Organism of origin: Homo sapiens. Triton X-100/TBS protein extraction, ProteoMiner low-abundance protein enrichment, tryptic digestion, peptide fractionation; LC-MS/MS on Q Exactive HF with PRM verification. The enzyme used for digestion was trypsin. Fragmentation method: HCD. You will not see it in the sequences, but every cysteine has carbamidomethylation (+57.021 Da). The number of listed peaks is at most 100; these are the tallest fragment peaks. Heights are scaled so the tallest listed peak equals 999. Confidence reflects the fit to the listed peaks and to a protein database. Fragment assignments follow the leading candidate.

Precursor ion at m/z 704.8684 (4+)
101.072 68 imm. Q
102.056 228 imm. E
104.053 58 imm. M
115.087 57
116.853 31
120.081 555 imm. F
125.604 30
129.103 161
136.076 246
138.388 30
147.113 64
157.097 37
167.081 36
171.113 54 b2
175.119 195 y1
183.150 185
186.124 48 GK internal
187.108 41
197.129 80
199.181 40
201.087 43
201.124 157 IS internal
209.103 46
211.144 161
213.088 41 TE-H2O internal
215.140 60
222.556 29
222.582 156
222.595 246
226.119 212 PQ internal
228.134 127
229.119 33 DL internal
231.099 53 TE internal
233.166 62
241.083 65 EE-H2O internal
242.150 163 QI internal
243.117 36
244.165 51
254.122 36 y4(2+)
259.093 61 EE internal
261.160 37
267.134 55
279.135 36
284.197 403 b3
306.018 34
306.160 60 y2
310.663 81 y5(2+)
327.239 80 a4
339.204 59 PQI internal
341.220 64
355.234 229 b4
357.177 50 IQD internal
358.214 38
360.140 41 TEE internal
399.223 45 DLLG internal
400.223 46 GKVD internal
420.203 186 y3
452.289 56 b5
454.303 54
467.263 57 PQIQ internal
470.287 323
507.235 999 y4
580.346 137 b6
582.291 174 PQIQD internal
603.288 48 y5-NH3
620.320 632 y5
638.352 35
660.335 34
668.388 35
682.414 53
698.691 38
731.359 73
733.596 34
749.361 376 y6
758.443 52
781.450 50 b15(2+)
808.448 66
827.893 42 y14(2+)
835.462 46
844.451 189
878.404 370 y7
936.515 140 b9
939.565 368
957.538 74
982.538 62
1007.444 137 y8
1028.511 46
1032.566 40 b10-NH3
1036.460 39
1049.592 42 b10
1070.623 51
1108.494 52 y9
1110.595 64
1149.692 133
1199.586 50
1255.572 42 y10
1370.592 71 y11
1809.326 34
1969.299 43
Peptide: LGIAPQIQDLLGKVDFTEEEISNMR
Assignment confidence: 0.99
Mods: none
Mass error: +0.7 ppm
Explained intensity: 61%
Backbone bonds with an ion: 19 of 24
Protein: Ras GTPase-activating-like protein IQGAP2 (IQGAP2, Q13576)
Taxon: Homo sapiens
Neutral mass: 2815.444 Da
Stretches of unproven order: L1-G2, I7-D9, G12-V14